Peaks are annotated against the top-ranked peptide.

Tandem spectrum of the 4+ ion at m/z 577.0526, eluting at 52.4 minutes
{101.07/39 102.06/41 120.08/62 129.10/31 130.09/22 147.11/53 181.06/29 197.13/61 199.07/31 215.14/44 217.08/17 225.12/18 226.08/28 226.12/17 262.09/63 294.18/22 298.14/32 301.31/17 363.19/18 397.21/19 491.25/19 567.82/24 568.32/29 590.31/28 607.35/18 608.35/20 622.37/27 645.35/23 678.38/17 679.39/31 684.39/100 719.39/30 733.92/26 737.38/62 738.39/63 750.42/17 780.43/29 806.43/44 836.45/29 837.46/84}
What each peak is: immonium Q at 101.07, a1 at 102.06, immonium F at 120.08, y1-H2O at 129.10, y1-NH3 at 130.09, y1 at 147.11, a2 at 215.14, b2-H2O at 225.12, y10++ at 568.32, y5 at 622.37, y17+++ at 645.35, y6 at 750.42, y7 at 837.46
First choice: ELETAQDRNLGIQSQFTRAK
ID confidence: 90%
Elemental formula: C97H161N31O34
Precursor mass error: -0.4 ppm
Bonds covered: 6 of 19
From protein: Nucleoprotein TPR (Tpr, F6ZDS4)
Residues: 172-191
Protein's organism: Mus musculus
Order not fixed by the main ion series: E1-E3, T4-L10, G11-Q13, F16-A19

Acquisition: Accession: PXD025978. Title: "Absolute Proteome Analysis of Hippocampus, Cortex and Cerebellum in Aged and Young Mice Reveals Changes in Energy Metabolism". Derived from Mus musculus. Sample conditions: strain: C57BL/10J; extract: SDS lysate, MED FASP LysC and trypsin digest. The protein sample was treated with trypsin for digestion. Acquired on Q Exactive HF with HCD.